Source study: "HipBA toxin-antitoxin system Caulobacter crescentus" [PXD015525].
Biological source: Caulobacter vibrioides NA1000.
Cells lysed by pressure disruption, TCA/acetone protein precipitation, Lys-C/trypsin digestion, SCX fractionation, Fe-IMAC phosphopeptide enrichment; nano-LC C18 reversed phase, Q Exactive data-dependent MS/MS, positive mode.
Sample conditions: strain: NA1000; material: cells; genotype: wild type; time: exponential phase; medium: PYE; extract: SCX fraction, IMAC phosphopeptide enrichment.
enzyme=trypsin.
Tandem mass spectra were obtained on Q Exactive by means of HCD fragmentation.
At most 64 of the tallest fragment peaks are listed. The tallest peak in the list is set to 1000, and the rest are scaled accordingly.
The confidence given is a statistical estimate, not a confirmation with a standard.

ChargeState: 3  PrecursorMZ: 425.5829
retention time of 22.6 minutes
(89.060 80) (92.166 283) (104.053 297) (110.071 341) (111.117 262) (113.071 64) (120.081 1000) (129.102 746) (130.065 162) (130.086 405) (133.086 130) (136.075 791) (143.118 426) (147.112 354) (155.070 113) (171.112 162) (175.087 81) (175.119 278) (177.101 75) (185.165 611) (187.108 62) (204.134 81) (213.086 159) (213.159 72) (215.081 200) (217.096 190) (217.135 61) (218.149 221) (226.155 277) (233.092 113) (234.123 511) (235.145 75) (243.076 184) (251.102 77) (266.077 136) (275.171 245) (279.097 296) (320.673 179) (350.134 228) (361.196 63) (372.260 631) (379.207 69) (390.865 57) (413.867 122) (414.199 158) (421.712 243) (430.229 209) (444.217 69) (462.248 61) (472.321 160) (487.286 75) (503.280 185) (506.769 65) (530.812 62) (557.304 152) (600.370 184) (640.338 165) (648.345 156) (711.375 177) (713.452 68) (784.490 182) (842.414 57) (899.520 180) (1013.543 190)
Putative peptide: LVYDALIDPKK
Certainty: 99%
Modified residues: none
Molecular formula: C60H99N13O17
Error: -1.0 ppm
Share of listed intensity explained: 33%
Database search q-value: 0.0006
Taxon: Caulobacter vibrioides
Measured neutral mass: 1273.727 Da
Stretches of unproven order: L1-V2, P9-K10
Ion assignments:
- y1, 147.112
- y3, 372.260
- y4, 487.286
- y5, 600.370
- y6, 713.452
- y7, 784.490
- y8, 899.520
- b2, 213.159
- y1-H2O, 129.102
- y1-NH3, 130.086
- a2, 185.165
- internal-YDA, 350.134
- immonium Y, 136.075
Apparently also in the isolation window: NFGIMAHIDAGK, 3+, precursor 425.22. Ions: y2 204.134, y3 275.171, y5 503.280, y6 640.338, y7 711.375, y8 842.414